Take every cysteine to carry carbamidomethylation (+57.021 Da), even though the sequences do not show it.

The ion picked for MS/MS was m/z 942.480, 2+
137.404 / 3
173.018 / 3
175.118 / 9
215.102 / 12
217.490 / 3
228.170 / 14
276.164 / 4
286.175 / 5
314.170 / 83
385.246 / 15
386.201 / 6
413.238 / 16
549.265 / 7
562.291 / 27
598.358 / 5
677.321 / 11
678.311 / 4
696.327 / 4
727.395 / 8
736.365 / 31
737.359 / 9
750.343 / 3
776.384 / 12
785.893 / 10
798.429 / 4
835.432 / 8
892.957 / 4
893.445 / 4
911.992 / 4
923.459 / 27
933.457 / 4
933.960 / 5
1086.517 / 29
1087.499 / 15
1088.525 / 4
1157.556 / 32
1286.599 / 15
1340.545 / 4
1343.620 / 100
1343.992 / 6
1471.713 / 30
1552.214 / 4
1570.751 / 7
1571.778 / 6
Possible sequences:
* VDVVKGEAYFVDSNSVR (prob. 99%)
PTMs: none; Formula: C83H130N22O28; Calculated mass: 1882.9425 Da; Intensity explained: 83%; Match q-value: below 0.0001; From protein: Dihydrolipoyl dehydrogenase (BATR1942_05075, A0ABM5LVS4); Protein's organism: Bacillus atrophaeus; Precursor neutral mass: 1882.945 Da
Assigned peaks:
| m/z | ion |
|---|---|
| 1343.620 | y12 |
| 314.170 | b3 |
| 1157.556 | y10 |
| 736.365 | y13(2+) |
| 1471.713 | y13 |
| 1086.517 | y9 |
| 562.291 | y5 |
| 923.459 | y8 |
| 413.238 | b4 |
| 385.246 | a4 |
| 1286.599 | y11 |
| 228.170 | int VK |
| 776.384 | y7 |
| 215.102 | b2 |
| 677.321 | y6 |
| 785.893 | y14(2+) |
| 175.118 | y1 |
| 727.395 | b7 |
| 835.432 | y15(2+) |
| 386.201 | int KGEA |
| 286.175 | a3 |
| 598.358 | b6 |
| 933.960 | precursor-NH3(2+) |
| 798.429 | b8 |

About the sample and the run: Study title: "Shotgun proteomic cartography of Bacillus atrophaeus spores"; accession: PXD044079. Sample origin: Bacillus atrophaeus ATCC 9372. Sample conditions: strain: ATCC 9372; material: spores; extract: SDS-PAGE single band, trypsin digest. The digesting enzyme was trypsin. Data acquired on Q Exactive HF.